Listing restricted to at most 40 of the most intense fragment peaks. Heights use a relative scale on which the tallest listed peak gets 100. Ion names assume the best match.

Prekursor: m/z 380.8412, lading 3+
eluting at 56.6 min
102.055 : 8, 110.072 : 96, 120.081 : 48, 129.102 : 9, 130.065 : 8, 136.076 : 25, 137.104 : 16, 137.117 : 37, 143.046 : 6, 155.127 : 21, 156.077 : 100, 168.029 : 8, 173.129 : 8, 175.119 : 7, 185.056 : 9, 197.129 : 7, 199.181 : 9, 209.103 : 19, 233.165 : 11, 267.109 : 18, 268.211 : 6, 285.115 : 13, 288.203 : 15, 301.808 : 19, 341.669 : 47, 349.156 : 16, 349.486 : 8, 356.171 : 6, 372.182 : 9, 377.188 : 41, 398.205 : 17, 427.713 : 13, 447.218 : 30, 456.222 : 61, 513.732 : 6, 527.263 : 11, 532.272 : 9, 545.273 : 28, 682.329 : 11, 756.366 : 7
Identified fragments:
156.077  y1 +H
398.205  y3 +LE
545.273  y4 +F
682.329  y5 +H
341.669  y5²⁺
377.188  y6²⁺ +A
427.713  y7²⁺ +T
456.222  y8²⁺ +G
513.732  y9²⁺ +N[+0.9840]
267.109  y2-H2O
527.263  y4-H2O
447.218  y8-H2O²⁺
209.103  int(AH)
356.171  int(AHF)
102.055  imm(E)
110.072  imm(H)
120.081  imm(F)
Leading candidate: NN[+0.9840]GTAHFLEH (95%)
Elemental formula: C49H69N15O17
Calculated monoisotopic mass: 1139.4996 Da
Error: +1.9 ppm
Bonds covered: 8 of 9
Protein match: Mitochondrial-processing peptidase subunit beta (PMPCB, O75439)
Position in protein: 96-105

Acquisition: This one is from Homo sapiens. Sample details: material: formalin-fixed paraffin-embedded tumor tissue; clinical group: diffuse large B-cell lymphoma; mixed: patient tumor and super-SILAC cell line standard; extract: tryptic peptides, strong anion exchange fractionation. Fragmentation used: HCD.